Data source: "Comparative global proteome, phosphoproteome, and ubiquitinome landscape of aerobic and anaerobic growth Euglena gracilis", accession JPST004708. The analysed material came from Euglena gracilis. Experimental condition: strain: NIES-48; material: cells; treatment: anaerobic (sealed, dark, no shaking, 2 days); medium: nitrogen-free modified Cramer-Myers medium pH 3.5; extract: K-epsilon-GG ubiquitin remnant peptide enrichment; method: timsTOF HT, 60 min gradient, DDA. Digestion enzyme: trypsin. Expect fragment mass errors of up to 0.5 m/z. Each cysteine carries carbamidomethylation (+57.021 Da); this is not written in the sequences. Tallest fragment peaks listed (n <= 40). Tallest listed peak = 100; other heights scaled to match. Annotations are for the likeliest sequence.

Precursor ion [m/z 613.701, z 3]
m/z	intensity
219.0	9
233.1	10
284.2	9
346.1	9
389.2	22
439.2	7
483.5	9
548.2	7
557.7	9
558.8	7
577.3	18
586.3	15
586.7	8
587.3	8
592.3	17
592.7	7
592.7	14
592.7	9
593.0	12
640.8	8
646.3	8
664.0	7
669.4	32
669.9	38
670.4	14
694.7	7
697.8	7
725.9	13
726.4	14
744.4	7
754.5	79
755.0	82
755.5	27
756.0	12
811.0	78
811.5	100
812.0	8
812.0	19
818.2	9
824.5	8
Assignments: 577.3 = y11^2 | 669.9 = y13^2 +IA | 725.9 = y14^2 +L | 755.0 = y15^2 +G | 811.5 = y16^2 +I | 219.0 = b2 +AM(ox) | 389.2 = b4 +IG | 439.2 = y4-17
Candidate: AM(ox)IGLIAGGGRIEKPVLK
Match probability: 90%
Bond coverage: 5 of 17; From protein: 60S large subunit ribosomal protein uL2 (A0A7L5NWP8); Residues: 164-181; Neutral mass: 1838.081 Da